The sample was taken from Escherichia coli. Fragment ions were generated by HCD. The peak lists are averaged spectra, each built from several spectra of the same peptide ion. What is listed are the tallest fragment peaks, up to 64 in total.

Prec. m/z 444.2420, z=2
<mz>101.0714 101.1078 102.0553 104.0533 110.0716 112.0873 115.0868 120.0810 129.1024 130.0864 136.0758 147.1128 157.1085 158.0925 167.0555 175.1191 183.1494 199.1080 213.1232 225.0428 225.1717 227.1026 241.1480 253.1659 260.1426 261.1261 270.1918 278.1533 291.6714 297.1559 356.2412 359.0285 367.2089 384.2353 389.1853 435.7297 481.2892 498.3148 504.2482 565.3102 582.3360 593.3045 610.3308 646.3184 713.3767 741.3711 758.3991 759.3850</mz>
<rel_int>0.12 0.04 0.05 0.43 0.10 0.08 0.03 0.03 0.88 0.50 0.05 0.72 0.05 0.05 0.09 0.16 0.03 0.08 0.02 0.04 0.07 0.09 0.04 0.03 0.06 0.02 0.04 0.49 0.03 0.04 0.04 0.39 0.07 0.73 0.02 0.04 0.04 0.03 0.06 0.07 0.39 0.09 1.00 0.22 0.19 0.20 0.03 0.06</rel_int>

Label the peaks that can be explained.
y1 +K 147.11, y2 +M 278.15, y4 +PE 504.25, b2 +RI 270.19, b3 +N 384.24, b4 +P 481.29, b4^2 241.15, b5 +E 610.33, b6 +M 741.37, y1-H2O 129.10, y1-NH3 130.09, y2-H2O 260.14, y2-NH3 261.13, y3-H2O 389.19, b2-NH3 253.17, b3-NH3 367.21, b5-NH3 593.30, b5-NH3^2 297.16, a3 356.24, a5 582.34, a6 713.38, parent-NH3^2 435.73, int. PE-CO 199.11, int. PE 227.10, Imm-K 101.11, Imm-E 102.06, Imm-M 104.05, Imm-R-NH3 112.09

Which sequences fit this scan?
RINPEMK, almost certain

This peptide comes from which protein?
6-phospho-beta-glucosidase BglA (bglA, Q46829), residues 231 to 237.

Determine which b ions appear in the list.
b2, b3, b4, b5 and b6.

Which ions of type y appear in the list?
y1, y2 and y4.

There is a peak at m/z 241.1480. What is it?
m/z 241.1480, ion b4^2, the first 4 residues (RINP), charge 2+.